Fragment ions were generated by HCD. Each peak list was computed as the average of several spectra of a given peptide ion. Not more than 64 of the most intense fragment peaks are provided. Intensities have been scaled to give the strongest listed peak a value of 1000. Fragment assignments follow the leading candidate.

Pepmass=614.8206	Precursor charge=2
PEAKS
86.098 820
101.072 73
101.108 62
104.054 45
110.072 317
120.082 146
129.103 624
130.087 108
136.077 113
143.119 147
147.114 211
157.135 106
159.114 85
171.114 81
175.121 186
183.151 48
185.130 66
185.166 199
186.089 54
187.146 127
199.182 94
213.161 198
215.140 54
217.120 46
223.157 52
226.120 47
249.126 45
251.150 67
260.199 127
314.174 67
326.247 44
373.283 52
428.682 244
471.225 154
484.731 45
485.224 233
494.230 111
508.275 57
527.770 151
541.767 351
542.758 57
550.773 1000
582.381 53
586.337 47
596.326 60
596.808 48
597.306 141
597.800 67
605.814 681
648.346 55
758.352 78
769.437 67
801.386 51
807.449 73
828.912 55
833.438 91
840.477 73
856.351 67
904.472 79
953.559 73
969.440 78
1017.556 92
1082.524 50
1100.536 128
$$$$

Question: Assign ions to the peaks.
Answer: L/I immonium 86.10, Q immonium 101.07, a1 101.11, F immonium 120.08, y1-H2O 129.10, y1-NH3 130.09, internal AV-CO 143.12, y1 147.11, internal AV 171.11, y2 260.20, y3 373.28, b7++ 428.68, b8++ 485.22, b9++ 541.77, y9++ 550.77, precursor-H2O++ 605.81, y6 801.39, b7 856.35, b8 969.44, b9 1082.52, y9 1100.54

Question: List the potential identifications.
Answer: KAVEFQDILK + a potassium ion in place of a proton (+37.956 Da) (site open)
Estimated confidence: almost certain

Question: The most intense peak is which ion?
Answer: At m/z 550.773 the ion is y9++, which denotes the last 9 residues (AVEFQDILK), charge 2+.

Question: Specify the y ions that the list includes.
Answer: y1, y2, y3, y6 and y9.